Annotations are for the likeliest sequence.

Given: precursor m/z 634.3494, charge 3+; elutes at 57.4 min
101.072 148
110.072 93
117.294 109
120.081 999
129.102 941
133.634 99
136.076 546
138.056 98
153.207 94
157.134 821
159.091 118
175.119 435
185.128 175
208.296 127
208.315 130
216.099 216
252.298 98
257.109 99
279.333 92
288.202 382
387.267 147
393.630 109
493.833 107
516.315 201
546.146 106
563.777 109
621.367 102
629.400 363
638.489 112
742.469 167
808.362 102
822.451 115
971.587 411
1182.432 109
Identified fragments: y1 +R (175.119), y2 +L (288.202), y4 +VE (516.315), y5 +L (629.400), y6 +I (742.469), y8 +TQ (971.587), b2 +TN (216.099), Q immonium (101.072)
Proposed sequence: TNETEQKVTQILVELR, probability 90%
Explained intensity: 29%
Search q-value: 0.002
Organism: Homo sapiens
Neutral mass: 1900.026 Da
Stretches of unproven order: T1-N2, E3-V8, T9-Q10, V13-E14

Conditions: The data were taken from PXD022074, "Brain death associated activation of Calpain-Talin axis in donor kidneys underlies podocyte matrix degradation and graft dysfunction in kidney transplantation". Organism: Homo sapiens. The sample: run type: fraction series; material: kidney cortex biopsy, pooled; fraction: gel slice 07. The digest was prepared with trypsin. MS/MS acquired on Q Exactive HF.